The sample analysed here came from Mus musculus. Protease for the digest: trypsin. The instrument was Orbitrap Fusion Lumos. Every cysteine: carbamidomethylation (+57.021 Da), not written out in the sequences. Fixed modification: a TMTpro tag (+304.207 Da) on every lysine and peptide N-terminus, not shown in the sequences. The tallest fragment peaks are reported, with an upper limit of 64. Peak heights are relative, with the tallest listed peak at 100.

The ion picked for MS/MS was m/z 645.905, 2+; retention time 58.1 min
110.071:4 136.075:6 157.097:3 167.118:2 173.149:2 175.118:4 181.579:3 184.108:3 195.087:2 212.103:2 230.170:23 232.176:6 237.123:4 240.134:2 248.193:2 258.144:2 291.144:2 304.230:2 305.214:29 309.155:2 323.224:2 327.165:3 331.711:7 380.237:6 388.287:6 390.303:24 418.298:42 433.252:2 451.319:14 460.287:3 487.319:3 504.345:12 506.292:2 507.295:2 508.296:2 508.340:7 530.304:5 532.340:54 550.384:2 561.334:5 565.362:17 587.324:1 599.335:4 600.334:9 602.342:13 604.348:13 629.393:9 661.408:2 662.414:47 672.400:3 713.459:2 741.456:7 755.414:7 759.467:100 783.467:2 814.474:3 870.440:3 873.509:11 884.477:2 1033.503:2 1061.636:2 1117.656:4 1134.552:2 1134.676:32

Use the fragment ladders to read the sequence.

The neutral mass calculated from the precursor m/z 645.905 and charge 2+ is 1289.795 Da.

Beginning at water plus a proton (19.018), read the y ions from the C-terminus:
y1 451.319: +432.301 = K(+304.21)
y2 508.340: +57.021 = G
y3 565.362: +57.022 = G
y4 662.414: +97.052 = P
y5 759.467: +97.053 = P
y6 873.509: +114.042 = N
Gap between the last y ion and the whole peptide (MH+): 417.29 = L/I with the terminal +304.21

In the b series, reading runs from the N-terminus and begins at a proton (1.007):
b1 418.298: +417.291 = L/I with the terminal +304.21
b2 532.340: +114.042 = N
b3 629.393: +97.053 = P
b5 783.467: +154.074 = a gap (could be G + P, in either order)
Remainder from the last b ion to MH+ minus water: 489.33 = a gap (could be G + K(+304.21), in either order)

LNPPGGK is the matched peptide, and its calculated mass is 1289.795 Da. Caveat: nothing in these steps tells L from I.

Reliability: 0.99
Fragment matches: 759.467: y5, 532.340: b2, 662.414: y4, 418.298: b1, 305.214: intact tag, 390.303: a1, 565.362: y3, 451.319: y1, 504.345: a2, 873.509: y6, 629.393: b3, 331.711: y4^2, 508.340: y2, 380.237: y5^2, 184.108: NP-CO internal, 212.103: NP internal, 309.155: NPP internal, 783.467: b5